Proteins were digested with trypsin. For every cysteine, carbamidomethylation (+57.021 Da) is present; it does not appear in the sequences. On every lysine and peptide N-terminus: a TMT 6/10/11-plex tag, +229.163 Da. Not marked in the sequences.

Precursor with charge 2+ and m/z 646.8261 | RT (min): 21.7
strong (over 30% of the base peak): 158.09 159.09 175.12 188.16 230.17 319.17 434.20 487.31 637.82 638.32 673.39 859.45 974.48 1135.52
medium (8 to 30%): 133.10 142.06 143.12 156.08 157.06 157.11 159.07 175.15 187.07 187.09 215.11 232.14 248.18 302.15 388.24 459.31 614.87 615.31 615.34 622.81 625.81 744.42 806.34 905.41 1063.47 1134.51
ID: SAVWADDSGR (confidence 0.99)
Modified residues: only the fixed ones | Chemical formula: C52[13C]4H86N15[15N]O19 | Precursor mass error: +1.3 ppm | Intensity explained: 69% | Bonds covered: 8 of 9 | Protein match: Uncharacterized protein (HaLaN_12998, A0A699ZBD5) | Protein positions: 24-33 | Precursor neutral mass: 1291.638 Da | Residues the ladder does not order: S1-A2
Peaks accounted for: y1 at 175.12; precursor-H2O++ isotope at 638.32; y1-NH3 at 158.09; b7 at 974.48; b3 at 487.31; cleaved tag at 230.17; immonium W at 159.09; precursor-H2O++ at 637.82; b4 at 673.39; b6 at 859.45; y3 at 319.17; y4 at 434.20; y7 at 806.34; y2 at 232.14; b2 at 388.24; b5 at 744.42; a3 at 459.31; y8 at 905.41; y1-H2O at 157.11; y2-NH3 at 215.11; internal-AD at 187.07; y3-NH3 at 302.15; internal-AD-CO at 159.07